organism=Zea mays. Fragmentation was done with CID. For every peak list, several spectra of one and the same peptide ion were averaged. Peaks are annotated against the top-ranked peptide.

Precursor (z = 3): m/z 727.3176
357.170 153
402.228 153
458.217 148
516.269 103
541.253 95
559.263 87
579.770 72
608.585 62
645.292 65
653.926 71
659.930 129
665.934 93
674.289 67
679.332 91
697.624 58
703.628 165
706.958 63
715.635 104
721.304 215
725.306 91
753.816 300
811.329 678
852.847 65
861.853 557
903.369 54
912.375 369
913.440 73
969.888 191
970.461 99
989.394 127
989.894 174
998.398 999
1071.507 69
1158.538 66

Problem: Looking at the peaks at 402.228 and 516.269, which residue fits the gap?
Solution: The spacing comes out at 114.041. That corresponds to asparagine (N), residue mass 114.043.

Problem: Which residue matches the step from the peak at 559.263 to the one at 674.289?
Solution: The residue matching the gap of 115.026 is asparagine (N) with deamidation, residue mass 115.027.

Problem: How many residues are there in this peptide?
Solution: Residues: 21.

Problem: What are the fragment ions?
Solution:
402.228: y4
516.269: y5 +N
679.332: y6 +Y
913.440: y8 +PH
970.461: y9 +G
1071.507: y10 +T
1158.538: y11 +S
579.770: y11²⁺
645.292: y12²⁺ +M
725.306: y13²⁺ +C[Carbamidomethyl]
753.816: y14²⁺ +G
811.329: y15²⁺ +N[Deamidated]
861.853: y16²⁺ +T
912.375: y17²⁺ +T
969.888: y18²⁺ +D
998.398: y19²⁺ +G
665.934: y19³⁺
703.628: y20³⁺ +L
357.170: b4
458.217: b5 +T
559.263: b6 +T
674.289: b7 +N[Deamidated]
852.847: y16-H2O²⁺
903.369: y17-H2O²⁺
989.394: y19-H2O²⁺
989.894: y19-NH3²⁺
541.253: b6-H2O
721.304: prec-H2O³⁺

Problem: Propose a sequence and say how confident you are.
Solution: ALGDTTN[Deamidated]GC[Carbamidomethyl]MSTGPHYNPASK, 99%